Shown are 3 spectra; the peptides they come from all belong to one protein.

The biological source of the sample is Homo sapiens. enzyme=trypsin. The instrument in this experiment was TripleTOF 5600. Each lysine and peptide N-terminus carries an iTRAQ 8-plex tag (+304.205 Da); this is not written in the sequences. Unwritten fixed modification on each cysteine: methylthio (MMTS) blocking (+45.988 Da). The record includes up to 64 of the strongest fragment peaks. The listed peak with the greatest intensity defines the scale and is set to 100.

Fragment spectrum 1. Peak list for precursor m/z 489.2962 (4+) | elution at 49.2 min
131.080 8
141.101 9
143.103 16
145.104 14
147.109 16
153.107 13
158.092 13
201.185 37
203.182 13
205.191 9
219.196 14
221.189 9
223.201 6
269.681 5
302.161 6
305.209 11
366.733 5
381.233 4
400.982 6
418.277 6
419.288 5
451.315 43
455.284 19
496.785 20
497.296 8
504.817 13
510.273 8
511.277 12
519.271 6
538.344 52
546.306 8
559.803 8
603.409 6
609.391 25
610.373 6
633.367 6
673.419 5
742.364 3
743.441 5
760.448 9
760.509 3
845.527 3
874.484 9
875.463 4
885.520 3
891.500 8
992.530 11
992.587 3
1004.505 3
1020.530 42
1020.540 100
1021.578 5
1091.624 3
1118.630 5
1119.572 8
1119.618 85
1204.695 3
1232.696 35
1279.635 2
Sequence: VRAEMEVLLASK (confidence 99%)
Explained peaks:
m/z 269.681: y2²⁺
m/z 305.209: intact tag
m/z 418.277: y5²⁺
m/z 451.315: y1
m/z 455.284: internal EVLL
m/z 538.344: y2
m/z 609.391: y3
m/z 743.441: b4-NH3
m/z 760.448: b4
m/z 874.484: b5-NH3
m/z 891.500: b5
m/z 1020.540: b6
m/z 1119.618: b7
m/z 1204.695: a8
m/z 1232.696: b8

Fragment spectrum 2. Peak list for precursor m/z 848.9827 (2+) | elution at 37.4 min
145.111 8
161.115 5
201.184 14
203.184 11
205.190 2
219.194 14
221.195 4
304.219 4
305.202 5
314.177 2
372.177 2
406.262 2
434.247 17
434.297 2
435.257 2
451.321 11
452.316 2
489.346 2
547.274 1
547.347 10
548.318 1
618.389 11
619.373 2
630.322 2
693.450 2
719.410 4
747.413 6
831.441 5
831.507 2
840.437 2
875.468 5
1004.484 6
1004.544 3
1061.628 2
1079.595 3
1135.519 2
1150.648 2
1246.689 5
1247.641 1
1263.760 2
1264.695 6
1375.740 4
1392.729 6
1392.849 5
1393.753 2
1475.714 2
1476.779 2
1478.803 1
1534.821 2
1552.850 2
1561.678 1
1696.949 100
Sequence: ELAEQELEK (confidence 99%)
Explained peaks:
m/z 372.177: internal ELE
m/z 406.262: a1
m/z 434.247: b1
m/z 434.297: y1-NH3
m/z 451.321: y1
m/z 547.347: b2
m/z 618.389: b3
m/z 693.450: y3
m/z 747.413: b4
m/z 875.468: b5
m/z 1004.544: b6
m/z 1079.595: y6
m/z 1150.648: y7
m/z 1246.689: y8-NH3

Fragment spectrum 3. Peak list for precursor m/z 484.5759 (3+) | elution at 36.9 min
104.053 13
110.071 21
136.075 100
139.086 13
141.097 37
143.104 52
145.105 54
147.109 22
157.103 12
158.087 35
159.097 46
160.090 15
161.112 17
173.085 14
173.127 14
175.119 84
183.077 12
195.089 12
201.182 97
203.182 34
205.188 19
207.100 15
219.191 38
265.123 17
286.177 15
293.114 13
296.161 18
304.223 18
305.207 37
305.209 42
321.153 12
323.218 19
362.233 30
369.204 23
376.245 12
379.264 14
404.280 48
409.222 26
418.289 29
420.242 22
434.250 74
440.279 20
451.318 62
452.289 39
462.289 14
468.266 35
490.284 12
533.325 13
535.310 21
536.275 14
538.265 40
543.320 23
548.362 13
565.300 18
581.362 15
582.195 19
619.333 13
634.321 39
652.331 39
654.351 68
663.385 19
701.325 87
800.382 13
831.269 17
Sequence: EMSVYEAYR (confidence 99%)
Explained peaks:
m/z 104.053: imm. M
m/z 136.075: imm. Y
m/z 175.119: y1
m/z 321.153: y2-NH3
m/z 409.222: y3
m/z 434.250: b1
m/z 538.265: y4
m/z 565.300: b2
m/z 634.321: b3-H2O
m/z 652.331: b3
m/z 701.325: y5
m/z 800.382: y6

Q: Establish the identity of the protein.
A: Plectin (PLEC, Q15149).